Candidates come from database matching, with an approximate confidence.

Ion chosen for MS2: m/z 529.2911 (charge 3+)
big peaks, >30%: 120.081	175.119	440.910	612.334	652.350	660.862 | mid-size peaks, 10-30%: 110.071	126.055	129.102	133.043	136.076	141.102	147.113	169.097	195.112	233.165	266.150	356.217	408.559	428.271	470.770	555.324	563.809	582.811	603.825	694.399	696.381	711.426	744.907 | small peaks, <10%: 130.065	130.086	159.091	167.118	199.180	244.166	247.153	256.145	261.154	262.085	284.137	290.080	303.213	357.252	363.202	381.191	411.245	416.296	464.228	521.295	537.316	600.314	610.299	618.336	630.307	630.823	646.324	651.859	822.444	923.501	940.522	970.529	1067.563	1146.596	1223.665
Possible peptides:
#1 PPAPPWTQPSVPRR: confident
Modifications: none; Mass error: -0.6 ppm; Neutral mass: 1584.851 Da
Assignments:
| m/z | ion |
|---|---|
| 141.10 | int(PA-CO) |
| 159.09 | immonium W |
| 167.12 | a2 |
| 169.10 | int(PA) |
| 175.12 | y1 |
| 195.11 | b2 |
| 256.15 | int(PW-CO) |
| 266.15 | b3 |
| 284.14 | int(PW) |
| 356.22 | y6²⁺ |
| 363.20 | b4 |
| 381.19 | int(PPW) |
| 411.25 | y3-NH3 |
| 428.27 | y3 |
| 440.91 | y11³⁺ |
| 470.77 | y8²⁺ |
| 537.32 | int(PSVPR) |
| 563.81 | y9²⁺ |
| 603.83 | y10-NH3²⁺ |
| 610.30 | int(PPWTQ) |
| 612.33 | y10²⁺ |
| 651.86 | y11-H2O²⁺ |
| 652.35 | y11-NH3²⁺ |
| 660.86 | y11²⁺ |
| 694.40 | y6-NH3 |
| 696.38 | y12²⁺ |
| 711.43 | y6 |
| 744.91 | y13²⁺ |
| 923.50 | y8-NH3 |
| 1223.67 | y10 |

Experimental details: Conditions of this sample: run type: standard. Fragmentation was done with HCD. The sample consists of synthetic peptides.